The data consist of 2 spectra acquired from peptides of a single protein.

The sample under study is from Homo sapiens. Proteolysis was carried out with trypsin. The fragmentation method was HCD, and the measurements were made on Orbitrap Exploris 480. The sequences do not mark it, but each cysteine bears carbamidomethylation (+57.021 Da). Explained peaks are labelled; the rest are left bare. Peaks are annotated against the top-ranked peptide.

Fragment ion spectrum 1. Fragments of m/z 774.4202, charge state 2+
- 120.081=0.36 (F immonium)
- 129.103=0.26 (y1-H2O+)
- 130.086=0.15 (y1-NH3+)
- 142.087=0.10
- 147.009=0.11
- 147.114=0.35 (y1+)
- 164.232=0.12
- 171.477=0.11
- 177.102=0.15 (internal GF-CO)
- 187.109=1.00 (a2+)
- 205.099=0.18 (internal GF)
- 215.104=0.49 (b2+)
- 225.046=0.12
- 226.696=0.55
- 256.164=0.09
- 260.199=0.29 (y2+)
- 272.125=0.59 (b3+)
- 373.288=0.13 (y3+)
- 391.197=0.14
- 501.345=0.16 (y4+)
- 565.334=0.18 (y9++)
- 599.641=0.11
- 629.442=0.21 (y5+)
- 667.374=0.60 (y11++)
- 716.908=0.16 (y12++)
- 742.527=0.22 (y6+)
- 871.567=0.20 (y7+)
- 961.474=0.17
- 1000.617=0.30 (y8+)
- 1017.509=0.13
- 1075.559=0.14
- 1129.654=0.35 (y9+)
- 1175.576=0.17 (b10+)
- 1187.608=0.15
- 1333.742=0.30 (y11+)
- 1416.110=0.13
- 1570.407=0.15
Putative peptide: DVGFEEELKQIIK, 0.99

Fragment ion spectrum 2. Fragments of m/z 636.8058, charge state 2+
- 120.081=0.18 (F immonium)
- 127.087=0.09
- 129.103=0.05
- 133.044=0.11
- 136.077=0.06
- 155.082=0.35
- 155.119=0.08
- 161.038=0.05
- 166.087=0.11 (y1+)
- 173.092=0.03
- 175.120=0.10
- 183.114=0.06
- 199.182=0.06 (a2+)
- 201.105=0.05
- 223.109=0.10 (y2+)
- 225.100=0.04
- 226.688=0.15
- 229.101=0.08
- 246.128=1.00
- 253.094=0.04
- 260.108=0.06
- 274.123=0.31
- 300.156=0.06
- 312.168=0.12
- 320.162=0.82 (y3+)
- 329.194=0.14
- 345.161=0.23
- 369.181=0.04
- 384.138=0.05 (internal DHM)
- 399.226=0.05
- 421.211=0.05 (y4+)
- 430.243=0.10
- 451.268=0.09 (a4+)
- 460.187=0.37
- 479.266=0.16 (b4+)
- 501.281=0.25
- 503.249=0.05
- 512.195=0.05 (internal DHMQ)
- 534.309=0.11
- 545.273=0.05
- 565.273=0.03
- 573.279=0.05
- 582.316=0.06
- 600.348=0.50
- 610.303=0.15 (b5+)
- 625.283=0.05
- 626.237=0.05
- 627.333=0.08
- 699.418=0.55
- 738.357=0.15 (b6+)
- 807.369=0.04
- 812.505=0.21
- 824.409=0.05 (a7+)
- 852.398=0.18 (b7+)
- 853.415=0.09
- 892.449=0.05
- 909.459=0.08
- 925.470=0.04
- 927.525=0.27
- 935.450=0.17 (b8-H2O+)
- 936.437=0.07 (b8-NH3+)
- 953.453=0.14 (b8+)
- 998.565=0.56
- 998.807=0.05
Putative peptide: LLDHMQNTPGF, 0.99

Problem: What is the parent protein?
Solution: ATP-dependent RNA helicase DDX18 (DDX18, Q9NVP1).

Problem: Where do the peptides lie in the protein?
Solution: LLDHMQNTPGF (312-322), DVGFEEELKQIIK (340-352).

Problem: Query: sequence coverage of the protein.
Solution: 4% of the protein: 24 of 670 residues.